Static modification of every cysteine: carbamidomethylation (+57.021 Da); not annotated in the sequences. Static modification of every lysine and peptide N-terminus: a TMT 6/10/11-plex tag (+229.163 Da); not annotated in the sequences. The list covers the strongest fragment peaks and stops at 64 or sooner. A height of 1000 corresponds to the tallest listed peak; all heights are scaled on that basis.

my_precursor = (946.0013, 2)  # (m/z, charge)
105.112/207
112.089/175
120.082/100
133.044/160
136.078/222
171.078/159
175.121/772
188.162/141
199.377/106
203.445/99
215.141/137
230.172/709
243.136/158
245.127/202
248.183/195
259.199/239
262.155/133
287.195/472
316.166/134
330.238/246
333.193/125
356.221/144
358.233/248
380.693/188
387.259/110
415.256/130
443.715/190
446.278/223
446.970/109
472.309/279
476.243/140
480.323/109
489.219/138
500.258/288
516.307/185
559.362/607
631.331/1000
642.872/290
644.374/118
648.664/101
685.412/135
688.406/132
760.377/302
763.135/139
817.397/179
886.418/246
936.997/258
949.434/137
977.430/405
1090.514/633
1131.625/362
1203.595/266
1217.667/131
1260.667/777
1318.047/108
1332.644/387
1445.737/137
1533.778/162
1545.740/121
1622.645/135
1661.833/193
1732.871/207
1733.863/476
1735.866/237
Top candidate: GAGTDEGCLIEILASR
How sure: 99%
Cleavages seen: 15 of 15
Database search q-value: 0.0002
Source protein: Annexin A4 (Anxa4, P97429)
Position in protein: 101-116
Matched peaks:
| m/z | ion |
|---|---|
| 112.089 | imm(R-NH3) |
| 133.044 | imm(C(cam)) |
| 175.121 | y1 |
| 215.141 | internal IE-CO |
| 230.172 | whole tag |
| 243.136 | internal IE |
| 245.127 | y2-NH3 |
| 259.199 | a1 |
| 262.155 | y2 |
| 287.195 | b1 |
| 316.166 | y3-NH3 |
| 330.238 | a2 |
| 333.193 | y3 |
| 356.221 | internal LIE |
| 358.233 | b2 |
| 387.259 | a3 |
| 415.256 | b3 |
| 446.278 | y4 |
| 516.307 | b4 |
| 559.362 | y5 |
| 631.331 | b5 |
| 688.406 | y6 |
| 760.377 | b6 |
| 817.397 | b7 |
| 936.997 | parent-H2O²⁺ |
| 949.434 | a8 |
| 977.430 | b8 |
| 1090.514 | b9 |
| 1131.625 | y10 |
| 1203.595 | b10 |
| 1260.667 | y11 |
| 1332.644 | b11 |
| 1445.737 | b12 |
| 1533.778 | y14 |

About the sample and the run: Sample details: organism: Mus musculus; material: skin; treatment: vehicle (propylene glycol, ethanol, water); time: 1 week; fraction: 4. Proteins were proteolysed with trypsin. Fragmentation: HCD; instrument: Q Exactive.